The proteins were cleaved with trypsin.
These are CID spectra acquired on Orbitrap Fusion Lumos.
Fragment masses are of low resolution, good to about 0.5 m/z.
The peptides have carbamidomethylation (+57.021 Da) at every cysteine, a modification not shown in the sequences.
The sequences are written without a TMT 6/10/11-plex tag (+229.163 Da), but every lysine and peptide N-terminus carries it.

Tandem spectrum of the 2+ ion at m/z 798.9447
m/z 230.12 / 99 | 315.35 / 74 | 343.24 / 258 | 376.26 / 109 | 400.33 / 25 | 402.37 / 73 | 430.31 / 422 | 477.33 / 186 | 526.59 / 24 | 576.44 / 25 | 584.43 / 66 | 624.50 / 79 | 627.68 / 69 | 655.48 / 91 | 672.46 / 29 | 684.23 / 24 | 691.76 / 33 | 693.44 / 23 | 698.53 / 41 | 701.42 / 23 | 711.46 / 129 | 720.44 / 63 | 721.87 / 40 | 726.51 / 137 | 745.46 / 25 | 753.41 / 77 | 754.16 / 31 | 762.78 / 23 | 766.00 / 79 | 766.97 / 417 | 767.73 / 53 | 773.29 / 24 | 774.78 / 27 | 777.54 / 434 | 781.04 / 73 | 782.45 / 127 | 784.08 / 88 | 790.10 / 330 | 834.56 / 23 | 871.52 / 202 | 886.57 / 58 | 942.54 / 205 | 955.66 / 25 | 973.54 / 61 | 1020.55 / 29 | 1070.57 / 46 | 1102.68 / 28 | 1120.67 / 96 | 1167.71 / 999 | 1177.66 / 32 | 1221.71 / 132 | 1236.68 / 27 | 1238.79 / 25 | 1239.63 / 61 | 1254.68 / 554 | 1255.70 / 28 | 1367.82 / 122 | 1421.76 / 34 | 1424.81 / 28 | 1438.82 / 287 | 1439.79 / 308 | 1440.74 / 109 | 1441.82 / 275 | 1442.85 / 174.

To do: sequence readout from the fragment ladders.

The neutral mass is 1595.875 Da for the 2+ precursor at m/z 798.9447.

y series (read from the C-terminus; start 19.018, water plus a proton):
y1 376.26: +357.24 = K(+229.16)
y2 477.33: +101.07 = T
y3 624.50: +147.17 = F
y4 711.46: +86.96 = S
y5 871.52: +160.06 = C(+57.02)
y6 942.54: +71.02 = A
y7 1070.57: +128.03 = Q
y8 1167.71: +97.14 = P
y9 1254.68: +86.97 = S
Last y ion to whole peptide (MH+): 342.20 = L/I with the terminal +229.16

For the b series, read from the N-terminus and start from a proton (1.007):
b1 343.24: +342.23 = L/I with the terminal +229.16
b2 430.31: +87.07 = S
b4 655.48: +225.17 = perhaps P + Q (order unknown)
b5 726.51: +71.03 = A
b6 886.57: +160.06 = C(+57.02)
b7 973.54: +86.97 = S
b8 1120.67: +147.13 = F
b9 1221.71: +101.04 = T
Last b -> MH+ - H2O (whole peptide): 357.16 = K(+229.16)

For the matched peptide, LSPQACSFTK, the calculated mass is 1595.875 Da. The steps do not tell L from I, so the letters chosen there are not shown by the ladders.

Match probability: 99%
Ion assignments:
- 315.35: a1
- 343.24: b1
- 376.26: y1
- 402.37: a2
- 430.31: b2
- 477.33: y2
- 584.43: y8^2+
- 624.50: y3
- 655.48: b4
- 693.44: y4-H2O
- 698.53: a5
- 711.46: y4
- 726.51: b5
- 790.10: prec-H2O^2+
- 871.52: y5
- 886.57: b6
- 942.54: y6
- 955.66: b7-H2O
- 973.54: b7
- 1070.57: y7
- 1102.68: b8-H2O
- 1120.67: b8
- 1167.71: y8
- 1221.71: b9
- 1236.68: y9-H2O
- 1254.68: y9
- 1255.70: y9 M+1